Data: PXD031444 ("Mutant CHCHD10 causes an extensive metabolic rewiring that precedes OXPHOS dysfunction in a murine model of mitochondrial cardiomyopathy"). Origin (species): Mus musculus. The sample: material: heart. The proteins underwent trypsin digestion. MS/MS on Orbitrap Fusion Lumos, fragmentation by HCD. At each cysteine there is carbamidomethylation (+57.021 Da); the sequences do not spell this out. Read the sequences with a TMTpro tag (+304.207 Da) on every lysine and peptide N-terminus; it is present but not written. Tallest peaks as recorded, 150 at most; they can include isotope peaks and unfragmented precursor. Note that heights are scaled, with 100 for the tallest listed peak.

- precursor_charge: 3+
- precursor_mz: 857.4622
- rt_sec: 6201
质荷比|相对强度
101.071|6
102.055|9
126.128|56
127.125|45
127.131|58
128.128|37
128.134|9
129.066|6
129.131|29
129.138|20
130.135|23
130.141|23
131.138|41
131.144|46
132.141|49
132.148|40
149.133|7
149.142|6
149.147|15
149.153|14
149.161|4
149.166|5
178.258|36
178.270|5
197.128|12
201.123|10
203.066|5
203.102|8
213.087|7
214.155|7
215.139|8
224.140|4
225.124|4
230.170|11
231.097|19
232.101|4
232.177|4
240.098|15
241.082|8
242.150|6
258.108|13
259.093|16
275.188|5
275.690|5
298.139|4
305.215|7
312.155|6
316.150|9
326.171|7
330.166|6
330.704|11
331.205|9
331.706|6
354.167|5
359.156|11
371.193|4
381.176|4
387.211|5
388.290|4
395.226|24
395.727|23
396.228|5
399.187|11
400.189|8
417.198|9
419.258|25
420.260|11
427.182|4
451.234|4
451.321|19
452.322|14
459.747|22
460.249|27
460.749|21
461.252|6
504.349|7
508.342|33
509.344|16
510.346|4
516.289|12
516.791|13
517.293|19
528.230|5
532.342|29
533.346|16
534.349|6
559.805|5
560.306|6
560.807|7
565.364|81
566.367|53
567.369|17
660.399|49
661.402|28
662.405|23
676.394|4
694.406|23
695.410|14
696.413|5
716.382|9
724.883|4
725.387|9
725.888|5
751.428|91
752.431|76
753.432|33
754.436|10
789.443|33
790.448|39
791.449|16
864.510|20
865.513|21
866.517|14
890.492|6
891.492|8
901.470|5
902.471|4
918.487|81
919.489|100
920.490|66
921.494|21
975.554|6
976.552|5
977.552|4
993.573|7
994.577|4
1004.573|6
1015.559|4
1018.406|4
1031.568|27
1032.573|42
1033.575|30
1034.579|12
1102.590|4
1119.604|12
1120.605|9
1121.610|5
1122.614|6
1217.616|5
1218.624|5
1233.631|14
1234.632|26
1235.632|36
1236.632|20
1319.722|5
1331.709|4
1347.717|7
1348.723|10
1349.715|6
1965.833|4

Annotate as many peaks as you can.
b5+ at 918.487 | tag reporter at 127.131 | tag reporter at 126.128 | tag reporter at 132.141 | b3+ at 660.399 | tag reporter at 131.144 | tag reporter at 127.125 | tag reporter at 131.138 | tag reporter at 132.148 | tag reporter at 128.128 | y2+ at 508.342 | b4+ at 789.443 | b2+ at 532.342 | tag reporter at 129.131 | b3+ isotope at 661.402 | b6+ at 1031.568 | b1+ at 419.258 | tag reporter at 130.135 | tag reporter at 130.141 | b3+ 2nd isotope at 662.405 | tag reporter at 129.138 | y1+ at 451.321 | y2+ isotope at 509.344 | b2+ isotope at 533.346 | b8+ at 1233.631 | int(TEQ) at 359.156 | b1+ isotope at 420.260 | immonium E at 102.055 | int(ISD) at 316.150 | tag reporter at 128.134 | int(SDLT) at 417.198 | tag ion at 305.215 | a2+ at 504.349 | b2+ 2nd isotope at 534.349 | int(EIS-H2O) at 312.155 | int(EIS) at 330.166 | immonium Q at 101.071 | a5+ at 890.492 | int(ISD-H2O) at 298.139 | int(LQE) at 371.193 | y2+ 2nd isotope at 510.346

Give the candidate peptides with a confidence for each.
NLQEEISDLTEQLGSTGK (0.90)